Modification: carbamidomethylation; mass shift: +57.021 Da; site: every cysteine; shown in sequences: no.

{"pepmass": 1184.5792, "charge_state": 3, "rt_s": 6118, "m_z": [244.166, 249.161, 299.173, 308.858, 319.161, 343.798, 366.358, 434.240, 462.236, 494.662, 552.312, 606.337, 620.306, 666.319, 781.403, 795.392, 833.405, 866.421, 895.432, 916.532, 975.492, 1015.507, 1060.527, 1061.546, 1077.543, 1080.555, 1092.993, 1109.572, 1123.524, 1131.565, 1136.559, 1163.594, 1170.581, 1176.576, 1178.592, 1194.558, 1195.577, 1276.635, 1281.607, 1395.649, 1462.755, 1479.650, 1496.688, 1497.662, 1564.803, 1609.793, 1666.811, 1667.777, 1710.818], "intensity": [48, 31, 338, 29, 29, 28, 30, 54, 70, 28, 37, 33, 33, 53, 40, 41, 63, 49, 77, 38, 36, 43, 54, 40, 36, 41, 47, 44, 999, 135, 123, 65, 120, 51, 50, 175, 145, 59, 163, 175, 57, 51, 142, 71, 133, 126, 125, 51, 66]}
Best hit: GQLYPFSLSSDVQVATFTLTNSAPMTQSFQER selected as M+1
ID confidence: 0.90
Could also be: none found
Modifications: none
Theoretical neutral mass: 3549.7086 Da
Explained intensity: 64%
Bonds covered: 14 of 31
Organism: Homo sapiens
Residues whose order the peaks leave open: G1-L3, P5-S10, V12-V14, A15-F17, P24-M25, T26-Q27, S28-R32
Fragment matches:
  1123.524 y(9)
  299.173 b(3)
  1395.649 y(12)
  1194.558 y(10)
  1281.607 y(11)
  1195.577 b(11)
  1496.688 y(13)
  1609.793 y(14)
  895.432 y(7)
  462.236 b(4)
  1710.818 y(15)
  1276.635 b(12)-H2O
  434.240 a(4)
  666.319 y(5)
  1176.576 y(10)-H2O
  1479.650 y(13)-NH3
  1178.592 y(21)^2
  1015.507 y(18)^2
  1080.555 b(10)
  975.492 b(9)-H2O

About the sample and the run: The sample was taken from Homo sapiens. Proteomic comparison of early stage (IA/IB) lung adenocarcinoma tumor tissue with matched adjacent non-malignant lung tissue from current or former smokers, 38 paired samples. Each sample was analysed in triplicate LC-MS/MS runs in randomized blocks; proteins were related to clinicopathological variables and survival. Experimental condition: material: lung tissue; clinical group: lung adenocarcinoma tumor; method: nanoLC-MS/MS, Q Exactive Plus, data-dependent, label-free. The proteins had been digested by trypsin. Dissociation method: HCD.